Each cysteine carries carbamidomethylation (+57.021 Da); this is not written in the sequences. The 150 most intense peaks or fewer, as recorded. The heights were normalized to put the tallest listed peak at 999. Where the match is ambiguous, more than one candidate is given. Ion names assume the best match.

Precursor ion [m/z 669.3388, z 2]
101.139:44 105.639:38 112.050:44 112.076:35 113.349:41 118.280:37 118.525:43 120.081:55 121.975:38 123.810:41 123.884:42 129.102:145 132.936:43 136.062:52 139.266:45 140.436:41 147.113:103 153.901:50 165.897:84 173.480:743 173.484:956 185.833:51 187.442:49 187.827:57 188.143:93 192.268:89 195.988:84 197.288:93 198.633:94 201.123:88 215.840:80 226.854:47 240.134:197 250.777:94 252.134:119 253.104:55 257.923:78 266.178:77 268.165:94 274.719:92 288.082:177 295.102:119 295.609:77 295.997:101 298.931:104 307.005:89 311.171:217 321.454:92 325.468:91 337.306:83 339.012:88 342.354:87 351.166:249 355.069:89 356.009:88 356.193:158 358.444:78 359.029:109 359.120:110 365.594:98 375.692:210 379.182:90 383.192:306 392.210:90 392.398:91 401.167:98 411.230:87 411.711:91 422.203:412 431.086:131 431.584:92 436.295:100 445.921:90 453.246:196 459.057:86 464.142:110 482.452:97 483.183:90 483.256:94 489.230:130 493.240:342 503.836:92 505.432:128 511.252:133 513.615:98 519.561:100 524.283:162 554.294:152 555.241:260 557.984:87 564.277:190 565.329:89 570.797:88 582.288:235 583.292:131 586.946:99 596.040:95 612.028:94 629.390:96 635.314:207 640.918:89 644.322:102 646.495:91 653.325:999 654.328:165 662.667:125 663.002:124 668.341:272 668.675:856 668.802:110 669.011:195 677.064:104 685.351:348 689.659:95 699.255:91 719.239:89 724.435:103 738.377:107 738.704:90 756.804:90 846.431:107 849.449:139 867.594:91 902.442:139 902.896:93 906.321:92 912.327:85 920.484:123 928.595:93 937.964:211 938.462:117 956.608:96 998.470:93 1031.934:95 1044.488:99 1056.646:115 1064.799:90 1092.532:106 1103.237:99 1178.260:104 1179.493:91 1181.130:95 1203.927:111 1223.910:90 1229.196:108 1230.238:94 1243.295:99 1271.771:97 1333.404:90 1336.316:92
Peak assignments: 240.134: int(PAA), 268.165: int(APV), 311.171: int(PAAA), 351.166: b(4)-18, 383.192: int(PVAD), 401.167: y(4)-17, 422.203: b(5)-18, 453.246: int(PAAAAA), 483.256: a(6), 489.230: y(5), 493.240: b(6)-18, 511.252: b(6), 554.294: a(7), 564.277: b(7)-18, 582.288: b(7), 583.292: b(7) isotope, 635.314: b(8)-18, 653.325: b(8), 654.328: b(8) isotope, 685.351: y(7), 738.377: y(8)-18, 849.449: b(10), 920.484: b(11), 1092.532: b(13)
Assignment: EPAAAAAAPVADGNL [probable, 90%]
Modified residues: none
Chemical formula: C57H92N16O21
Matched intensity: 27%
Bond coverage: 6 of 14
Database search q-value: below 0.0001

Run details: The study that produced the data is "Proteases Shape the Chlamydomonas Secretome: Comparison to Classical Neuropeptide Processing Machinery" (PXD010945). The sample was sourced from Chlamydomonas reinhardtii. Digested with trypsin. Mass spectrometer: Orbitrap Fusion. Fragmentation method: HCD.